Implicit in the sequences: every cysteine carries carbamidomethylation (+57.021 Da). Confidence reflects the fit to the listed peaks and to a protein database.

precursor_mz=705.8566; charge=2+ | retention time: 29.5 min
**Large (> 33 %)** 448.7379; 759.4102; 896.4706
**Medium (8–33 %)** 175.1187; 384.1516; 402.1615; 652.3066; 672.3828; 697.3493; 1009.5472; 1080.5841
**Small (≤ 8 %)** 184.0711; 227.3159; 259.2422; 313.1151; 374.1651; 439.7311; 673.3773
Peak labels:
175.1187 → y1
184.0711 → b3-H2O
313.1151 → b4-H2O
374.1651 → a5
384.1516 → b5-H2O
402.1615 → b5
439.7311 → y8-H2O++
448.7379 → y8++
652.3066 → b7
672.3828 → y6
697.3493 → prec-NH3++
759.4102 → y7
896.4706 → y8
1009.5472 → y9
1080.5841 → y10
Suggested sequence: GGSEAIHSNQAIAR, probability 90%
Molecular formula: C57H95N21O21; Error: -1.8 ppm; Intensity explained: 95%; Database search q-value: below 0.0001; Species: Pseudomonas aeruginosa

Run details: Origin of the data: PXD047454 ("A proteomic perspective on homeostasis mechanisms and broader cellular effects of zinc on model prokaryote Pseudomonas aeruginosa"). Biological source: Pseudomonas aeruginosa PAO1. The sample: material: cells; medium: M9 minimal medium; time: 16 h (mid-log phase). Protein cleavage by trypsin. The instrument was Q Exactive.